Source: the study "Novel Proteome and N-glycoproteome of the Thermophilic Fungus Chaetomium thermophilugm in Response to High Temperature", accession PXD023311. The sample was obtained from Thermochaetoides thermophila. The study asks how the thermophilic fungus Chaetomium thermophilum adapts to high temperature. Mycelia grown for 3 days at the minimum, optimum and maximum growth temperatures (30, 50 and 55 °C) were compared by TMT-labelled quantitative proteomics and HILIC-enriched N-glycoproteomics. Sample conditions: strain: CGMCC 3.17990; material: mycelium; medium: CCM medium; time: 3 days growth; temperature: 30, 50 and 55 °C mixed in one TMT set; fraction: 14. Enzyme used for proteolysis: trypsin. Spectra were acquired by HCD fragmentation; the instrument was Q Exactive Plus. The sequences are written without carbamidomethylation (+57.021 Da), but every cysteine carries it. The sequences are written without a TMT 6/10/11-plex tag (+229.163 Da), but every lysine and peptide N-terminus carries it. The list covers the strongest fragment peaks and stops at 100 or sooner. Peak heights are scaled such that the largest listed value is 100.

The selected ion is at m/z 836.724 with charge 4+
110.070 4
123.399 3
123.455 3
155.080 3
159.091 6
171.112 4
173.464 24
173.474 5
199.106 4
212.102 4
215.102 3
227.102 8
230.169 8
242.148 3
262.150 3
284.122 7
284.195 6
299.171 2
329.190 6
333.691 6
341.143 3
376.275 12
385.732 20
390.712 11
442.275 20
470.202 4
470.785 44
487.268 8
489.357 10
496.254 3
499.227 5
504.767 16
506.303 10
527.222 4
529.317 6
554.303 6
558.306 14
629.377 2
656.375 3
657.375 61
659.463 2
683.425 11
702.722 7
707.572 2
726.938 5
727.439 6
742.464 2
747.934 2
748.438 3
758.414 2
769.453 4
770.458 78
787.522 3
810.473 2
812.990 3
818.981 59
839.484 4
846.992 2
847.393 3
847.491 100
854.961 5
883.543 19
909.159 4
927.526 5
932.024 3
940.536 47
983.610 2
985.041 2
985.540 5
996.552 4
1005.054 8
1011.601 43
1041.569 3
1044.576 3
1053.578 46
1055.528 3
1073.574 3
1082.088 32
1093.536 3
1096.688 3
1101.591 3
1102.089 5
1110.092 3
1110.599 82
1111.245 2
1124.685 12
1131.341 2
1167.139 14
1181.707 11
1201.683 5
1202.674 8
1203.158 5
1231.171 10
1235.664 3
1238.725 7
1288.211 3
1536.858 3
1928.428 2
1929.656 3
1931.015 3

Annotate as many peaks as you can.
376.275 is y1 +K; 489.357 is y2 +L; 659.463 is y4 +GL; 787.522 is y5 +Q; 683.425 is y10²⁺; 726.938 is y11²⁺ +S; 818.981 is y13²⁺ +PS; 847.491 is y14²⁺ +G; 940.536 is y15²⁺ +W; 1005.054 is y16²⁺ +E; 1053.578 is y17²⁺ +P; 702.722 is y17³⁺; 1082.088 is y18²⁺ +G; 1110.599 is y19²⁺ +G; 1167.139 is y20²⁺ +I; 1231.171 is y22²⁺ +GA; 487.268 is b3 +AAD; 558.306 is b4 +A; 657.375 is b5 +V; 770.458 is b6 +L; 883.543 is b7 +L; 1011.601 is b9 +GA; 1124.685 is b10 +I; 1181.707 is b11 +G; 1238.725 is b12 +G; 810.473 is y13-NH3²⁺; 932.024 is y15-NH3²⁺; 1044.576 is y17-H2O²⁺; 1073.574 is y18-NH3²⁺; 1101.591 is y19-H2O²⁺; 1102.089 is y19-NH3²⁺; 629.377 is a5; 742.464 is a6; 983.610 is a9; 1096.688 is a10; 155.080 is int GP; 171.112 is int AV; 199.106 is int PE-CO; 212.102 is int GGP; 227.102 is int PE; 242.148 is int LGA; 284.122 is int GPE; 284.195 is int AVL; 299.171 is int QGL; 341.143 is int GGPE; 470.202 is int GPEW; 159.091 is imm(W); 230.169 is cleaved tag; 727.439 is y11²⁺ M+1

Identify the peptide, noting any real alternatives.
{"AADAVLLGAIGGPEWGPSSPVRPEQGLLK": "99%"}

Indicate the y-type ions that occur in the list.
y1, y2, y4, y5, y10, y11, y13, y14, y15, y16, y17, y18, y19, y20 and y22.

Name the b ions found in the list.
b3, b4, b5, b6, b7, b9, b10, b11 and b12.

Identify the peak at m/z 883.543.
m/z 883.543 represents b7, namely the first 7 residues (AADAVLL), charge 1+.

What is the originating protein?
3-isopropylmalate dehydrogenase (CTHT_0023800, G0S522, Chaetomium thermophilum), residues 855 to 883.